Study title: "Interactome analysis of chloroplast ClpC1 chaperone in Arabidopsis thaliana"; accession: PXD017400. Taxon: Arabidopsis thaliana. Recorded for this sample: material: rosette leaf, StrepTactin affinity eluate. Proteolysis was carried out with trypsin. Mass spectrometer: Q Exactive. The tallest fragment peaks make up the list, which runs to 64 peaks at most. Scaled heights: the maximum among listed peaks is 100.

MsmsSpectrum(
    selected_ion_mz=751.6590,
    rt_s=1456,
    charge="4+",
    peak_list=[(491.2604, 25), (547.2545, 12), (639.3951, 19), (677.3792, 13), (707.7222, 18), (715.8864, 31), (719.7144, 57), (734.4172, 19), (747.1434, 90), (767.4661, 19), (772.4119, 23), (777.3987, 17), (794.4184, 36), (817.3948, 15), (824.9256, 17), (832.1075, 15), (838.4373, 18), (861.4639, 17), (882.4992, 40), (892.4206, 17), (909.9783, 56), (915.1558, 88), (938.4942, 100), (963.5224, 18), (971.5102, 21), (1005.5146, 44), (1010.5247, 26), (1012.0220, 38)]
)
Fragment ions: 639.40 y5 | 767.47 y6 | 882.50 y7 | 861.46 y14²⁺ | 909.98 y15²⁺ | 1010.52 y17²⁺ | 772.41 b7 | 938.49 b17²⁺ | 1012.02 b18²⁺ | 747.14 precursor-H2O⁴⁺
Matches:
* GSEKKLELVNSPHVELDFVDKIHEIK: 90%
Modified residues: none | Formula: C135H219N35O42 | Theoretical neutral mass: 3002.6077 Da | Precursor mass error: -0.3 ppm | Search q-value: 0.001 | Residues the ladder does not order: G1-E7, L8-V9, N10-S11, H13-D17, I22-K26